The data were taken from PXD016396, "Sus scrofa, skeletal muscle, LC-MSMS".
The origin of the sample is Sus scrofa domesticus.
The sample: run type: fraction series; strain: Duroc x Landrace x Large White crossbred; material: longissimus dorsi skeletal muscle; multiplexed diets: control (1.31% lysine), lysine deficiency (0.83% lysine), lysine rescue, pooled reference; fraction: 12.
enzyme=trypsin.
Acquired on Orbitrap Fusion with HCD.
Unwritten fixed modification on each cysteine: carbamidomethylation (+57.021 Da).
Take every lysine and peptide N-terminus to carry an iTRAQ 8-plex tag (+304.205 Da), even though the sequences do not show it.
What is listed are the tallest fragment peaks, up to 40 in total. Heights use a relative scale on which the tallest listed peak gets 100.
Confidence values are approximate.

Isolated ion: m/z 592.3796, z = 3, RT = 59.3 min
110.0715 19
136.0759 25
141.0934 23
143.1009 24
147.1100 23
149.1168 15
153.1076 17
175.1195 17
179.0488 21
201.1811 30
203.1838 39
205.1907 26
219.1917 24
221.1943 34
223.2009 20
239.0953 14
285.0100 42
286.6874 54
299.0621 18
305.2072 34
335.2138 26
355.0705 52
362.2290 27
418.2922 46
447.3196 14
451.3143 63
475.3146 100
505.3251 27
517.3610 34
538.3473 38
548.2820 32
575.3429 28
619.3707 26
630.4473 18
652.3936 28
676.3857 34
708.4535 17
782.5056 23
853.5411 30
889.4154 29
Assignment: GLPPIALTGLSK, 99%
Modified residues: only the fixed ones; Chemical formula: C68[13C]14H143N19[15N]2O21; Monoisotopic mass: 1774.1178 Da; Mass error: -0.5 ppm; Explained intensity: 26%; Bond coverage: 7 of 11; Measured neutral mass: 1774.117 Da; Stretches of unproven order: P3-I5, L7-T8, G9-L10
Labelled peaks: b1 362.2290, a2 447.3196, y1 451.3143, b2 475.3146, y2 538.3473, y4 708.4535, b5 782.5056, b6 853.5411